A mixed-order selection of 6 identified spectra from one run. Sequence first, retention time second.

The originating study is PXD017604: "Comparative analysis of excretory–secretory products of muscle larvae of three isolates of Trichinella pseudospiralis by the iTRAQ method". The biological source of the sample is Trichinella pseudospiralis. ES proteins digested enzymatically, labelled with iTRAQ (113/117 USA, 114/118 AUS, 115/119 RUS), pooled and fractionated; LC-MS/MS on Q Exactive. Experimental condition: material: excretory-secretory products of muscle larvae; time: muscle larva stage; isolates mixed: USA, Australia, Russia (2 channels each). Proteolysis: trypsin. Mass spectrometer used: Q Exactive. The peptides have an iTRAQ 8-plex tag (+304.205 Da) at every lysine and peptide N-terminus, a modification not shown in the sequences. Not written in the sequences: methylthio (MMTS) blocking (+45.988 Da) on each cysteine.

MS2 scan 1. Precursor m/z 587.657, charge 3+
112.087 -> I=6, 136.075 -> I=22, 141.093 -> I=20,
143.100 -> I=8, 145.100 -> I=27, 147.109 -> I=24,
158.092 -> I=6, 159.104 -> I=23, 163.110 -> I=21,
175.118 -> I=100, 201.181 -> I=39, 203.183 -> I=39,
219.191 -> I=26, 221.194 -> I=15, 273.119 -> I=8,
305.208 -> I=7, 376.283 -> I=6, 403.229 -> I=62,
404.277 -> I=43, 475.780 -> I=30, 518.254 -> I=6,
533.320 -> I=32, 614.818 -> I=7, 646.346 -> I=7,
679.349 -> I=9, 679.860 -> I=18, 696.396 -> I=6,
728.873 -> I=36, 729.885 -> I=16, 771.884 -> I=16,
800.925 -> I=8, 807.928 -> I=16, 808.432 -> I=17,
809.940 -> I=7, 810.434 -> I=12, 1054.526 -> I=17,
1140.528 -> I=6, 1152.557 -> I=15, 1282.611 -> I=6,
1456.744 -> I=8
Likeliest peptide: VEYDKDLDR 99%
Peak assignments: 175.118 (y(1)) | 403.229 (y(3)) | 518.254 (y(4)) | 475.780 (y(5)²⁺) | 614.818 (y(7)²⁺) | 679.349 (y(8)²⁺) | 404.277 (b(1)) | 533.320 (b(2)) | 158.092 (y(1)-NH3) | 273.119 (y(2)-NH3) | 376.283 (a(1)) | 112.087 (immonium R-NH3) | 136.075 (immonium Y) | 305.208 (whole tag)
tR = 26.5 min

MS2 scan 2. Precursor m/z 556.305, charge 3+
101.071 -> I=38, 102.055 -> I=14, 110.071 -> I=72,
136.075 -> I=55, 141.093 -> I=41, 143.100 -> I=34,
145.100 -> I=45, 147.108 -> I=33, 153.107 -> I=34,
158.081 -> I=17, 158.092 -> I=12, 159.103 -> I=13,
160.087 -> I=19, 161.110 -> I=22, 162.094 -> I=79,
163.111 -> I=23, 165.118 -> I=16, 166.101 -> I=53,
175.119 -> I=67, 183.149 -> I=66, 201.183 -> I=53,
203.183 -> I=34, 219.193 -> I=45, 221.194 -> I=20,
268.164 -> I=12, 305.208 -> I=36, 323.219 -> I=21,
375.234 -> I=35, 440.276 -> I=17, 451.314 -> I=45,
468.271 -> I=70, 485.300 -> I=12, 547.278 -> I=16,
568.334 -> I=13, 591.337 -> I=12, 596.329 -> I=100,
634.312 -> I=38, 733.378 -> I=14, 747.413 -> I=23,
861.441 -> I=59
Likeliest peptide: YQPIGAVSGDSIR 99%
Peak assignments: 175.119 (y(1)) | 375.234 (y(3)) | 547.278 (y(5)) | 634.312 (y(6)) | 733.378 (y(7)) | 861.441 (y(9)) | 468.271 (b(1)) | 596.329 (b(2)) | 158.092 (y(1)-NH3) | 440.276 (a(1)) | 568.334 (a(2)) | 268.164 (int PIG) | 101.071 (immonium Q) | 136.075 (immonium Y) | 305.208 (whole tag)
tR = 33.9 min

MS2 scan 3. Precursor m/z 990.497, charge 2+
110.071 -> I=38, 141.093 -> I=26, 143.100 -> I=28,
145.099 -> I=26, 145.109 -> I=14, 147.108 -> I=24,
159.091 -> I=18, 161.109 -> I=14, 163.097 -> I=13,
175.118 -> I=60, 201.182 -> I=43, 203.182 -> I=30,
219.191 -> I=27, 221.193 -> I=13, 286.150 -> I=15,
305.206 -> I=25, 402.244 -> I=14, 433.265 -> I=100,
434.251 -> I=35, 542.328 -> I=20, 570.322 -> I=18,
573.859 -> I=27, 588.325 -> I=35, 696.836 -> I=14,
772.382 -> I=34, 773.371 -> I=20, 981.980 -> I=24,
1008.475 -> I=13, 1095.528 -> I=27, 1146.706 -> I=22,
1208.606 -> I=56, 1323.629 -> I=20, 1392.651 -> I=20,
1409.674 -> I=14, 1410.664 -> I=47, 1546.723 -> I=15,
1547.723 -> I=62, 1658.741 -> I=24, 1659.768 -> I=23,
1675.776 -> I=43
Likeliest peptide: QHSDISYQEWVQR 99%
Peak assignments: 175.118 (y(1)) | 402.244 (y(3)) | 588.325 (y(4)) | 1008.475 (y(7)) | 1095.528 (y(8)) | 1208.606 (y(9)) | 1323.629 (y(10)) | 1410.664 (y(11)) | 1547.723 (y(12)) | 433.265 (b(1)) | 570.322 (b(2)) | 772.382 (b(4)) | 1392.651 (b(9)) | 696.836 (b(9)²⁺) | 286.150 (y(2)-NH3) | 542.328 (a(2)) | 981.980 (parent-NH3²⁺) | 110.071 (immonium H) | 159.091 (immonium W)
tR = 32.7 min

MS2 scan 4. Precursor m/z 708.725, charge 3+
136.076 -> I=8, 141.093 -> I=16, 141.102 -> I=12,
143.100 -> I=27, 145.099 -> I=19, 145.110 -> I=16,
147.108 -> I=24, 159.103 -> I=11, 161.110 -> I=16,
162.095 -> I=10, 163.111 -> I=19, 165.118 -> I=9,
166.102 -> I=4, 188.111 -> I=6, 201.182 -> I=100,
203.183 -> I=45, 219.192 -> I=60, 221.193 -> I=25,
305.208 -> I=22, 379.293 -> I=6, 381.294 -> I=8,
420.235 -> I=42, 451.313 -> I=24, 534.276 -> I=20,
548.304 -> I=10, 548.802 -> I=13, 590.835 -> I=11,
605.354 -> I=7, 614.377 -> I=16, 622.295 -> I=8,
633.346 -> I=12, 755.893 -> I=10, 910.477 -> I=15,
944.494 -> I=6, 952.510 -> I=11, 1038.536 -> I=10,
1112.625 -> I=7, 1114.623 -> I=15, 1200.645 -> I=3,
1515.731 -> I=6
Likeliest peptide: DNVKDTNDYK 99%
Peak assignments: 451.313 (y(1)) | 614.377 (y(2)) | 944.494 (y(5)) | 420.235 (b(1)) | 534.276 (b(2)) | 633.346 (b(3)) | 590.835 (b(5)²⁺) | 755.893 (b(8)²⁺) | 605.354 (a(3)) | 136.076 (immonium Y) | 305.208 (whole tag)
tR = 21.9 min

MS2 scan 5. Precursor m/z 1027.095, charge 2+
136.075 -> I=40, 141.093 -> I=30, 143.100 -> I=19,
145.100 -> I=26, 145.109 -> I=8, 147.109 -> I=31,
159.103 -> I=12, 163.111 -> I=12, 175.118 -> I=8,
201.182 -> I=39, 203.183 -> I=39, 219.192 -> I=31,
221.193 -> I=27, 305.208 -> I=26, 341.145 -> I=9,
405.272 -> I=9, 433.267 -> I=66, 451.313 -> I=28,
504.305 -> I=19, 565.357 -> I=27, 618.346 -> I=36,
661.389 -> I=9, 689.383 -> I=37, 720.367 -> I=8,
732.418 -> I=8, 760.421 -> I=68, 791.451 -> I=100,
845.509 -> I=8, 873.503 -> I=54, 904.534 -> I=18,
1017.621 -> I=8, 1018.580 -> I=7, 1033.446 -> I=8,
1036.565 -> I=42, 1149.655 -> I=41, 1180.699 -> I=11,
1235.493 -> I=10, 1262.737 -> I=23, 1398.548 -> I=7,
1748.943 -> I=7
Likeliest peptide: QANAAIYLLPENK 99%
Peak assignments: 451.313 (y(1)) | 565.357 (y(2)) | 791.451 (y(4)) | 904.534 (y(5)) | 1017.621 (y(6)) | 433.267 (b(1)) | 504.305 (b(2)) | 618.346 (b(3)) | 689.383 (b(4)) | 760.421 (b(5)) | 873.503 (b(6)) | 1036.565 (b(7)) | 1149.655 (b(8)) | 1262.737 (b(9)) | 405.272 (a(1)) | 661.389 (a(4)) | 845.509 (a(6)) | 1018.580 (parent-NH3²⁺) | 341.145 (int PEN) | 136.075 (immonium Y) | 305.208 (whole tag)
tR = 41.3 min

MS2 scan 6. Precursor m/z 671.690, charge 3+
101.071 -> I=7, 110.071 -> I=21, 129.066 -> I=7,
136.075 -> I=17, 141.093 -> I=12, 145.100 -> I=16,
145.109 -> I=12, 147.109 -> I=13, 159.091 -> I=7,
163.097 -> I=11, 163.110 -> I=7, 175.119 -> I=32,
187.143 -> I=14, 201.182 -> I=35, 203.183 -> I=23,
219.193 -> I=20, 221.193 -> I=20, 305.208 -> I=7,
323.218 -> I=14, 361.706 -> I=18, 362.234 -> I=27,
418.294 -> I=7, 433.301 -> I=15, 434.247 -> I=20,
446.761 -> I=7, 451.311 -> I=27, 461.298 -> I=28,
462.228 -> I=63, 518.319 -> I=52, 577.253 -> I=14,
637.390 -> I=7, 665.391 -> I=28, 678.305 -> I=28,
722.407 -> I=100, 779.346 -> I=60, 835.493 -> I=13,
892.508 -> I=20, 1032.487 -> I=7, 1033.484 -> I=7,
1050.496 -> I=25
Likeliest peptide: GVGFGLGAGTLTTDTGER 99%
Peak assignments: 175.119 (y(1)) | 462.228 (y(4)) | 577.253 (y(5)) | 678.305 (y(6)) | 779.346 (y(7)) | 1050.496 (y(10)) | 362.234 (b(1)) | 461.298 (b(2)) | 518.319 (b(3)) | 665.391 (b(4)) | 722.407 (b(5)) | 835.493 (b(6)) | 892.508 (b(7)) | 1032.487 (y(10)-H2O) | 1033.484 (y(10)-NH3) | 433.301 (a(2)) | 637.390 (a(4)) | 101.071 (int GA-CO) | 129.066 (int GA) | 305.208 (whole tag)
tR = 41.6 min